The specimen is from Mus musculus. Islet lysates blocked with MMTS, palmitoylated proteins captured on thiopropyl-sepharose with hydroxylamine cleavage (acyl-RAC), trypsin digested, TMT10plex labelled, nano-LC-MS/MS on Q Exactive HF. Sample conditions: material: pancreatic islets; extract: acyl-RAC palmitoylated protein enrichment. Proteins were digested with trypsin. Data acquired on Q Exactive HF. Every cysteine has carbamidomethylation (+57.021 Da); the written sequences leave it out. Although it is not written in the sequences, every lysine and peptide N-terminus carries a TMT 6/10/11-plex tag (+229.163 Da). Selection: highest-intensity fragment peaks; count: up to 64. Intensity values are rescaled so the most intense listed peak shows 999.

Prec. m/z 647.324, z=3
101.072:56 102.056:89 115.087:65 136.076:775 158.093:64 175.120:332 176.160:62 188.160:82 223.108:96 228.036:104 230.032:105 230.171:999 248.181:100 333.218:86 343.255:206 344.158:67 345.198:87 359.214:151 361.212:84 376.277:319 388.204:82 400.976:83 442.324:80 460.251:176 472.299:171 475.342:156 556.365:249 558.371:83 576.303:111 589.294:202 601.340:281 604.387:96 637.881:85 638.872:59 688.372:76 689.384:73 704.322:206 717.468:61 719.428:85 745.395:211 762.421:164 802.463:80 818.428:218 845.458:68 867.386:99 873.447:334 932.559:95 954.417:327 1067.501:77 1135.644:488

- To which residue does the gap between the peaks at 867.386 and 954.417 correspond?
  The observed gap, 87.031, agrees with the residue mass of serine (S), 87.032.

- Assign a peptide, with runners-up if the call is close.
  #1 ELESGQISYDEVGER | 0.99

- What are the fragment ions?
  175.120 [y1] | 460.251 [y4] | 589.294 [y5] | 704.322 [y6] | 867.386 [y7] | 954.417 [y8] | 1067.501 [y9] | 359.214 [b1] | 472.299 [b2] | 601.340 [b3] | 688.372 [b4] | 745.395 [b5] | 873.447 [b6] | 158.093 [y1-NH3] | 344.158 [y3-NH3] | 845.458 [a6] | 101.072 [imm. Q] | 102.056 [imm. E] | 136.076 [imm. Y] | 230.171 [intact tag]

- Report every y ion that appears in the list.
  y1, y4, y5, y6, y7, y8 and y9.

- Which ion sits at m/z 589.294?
  The ion y5 accounts for m/z 589.294: the last 5 residues (EVGER), charge 1+.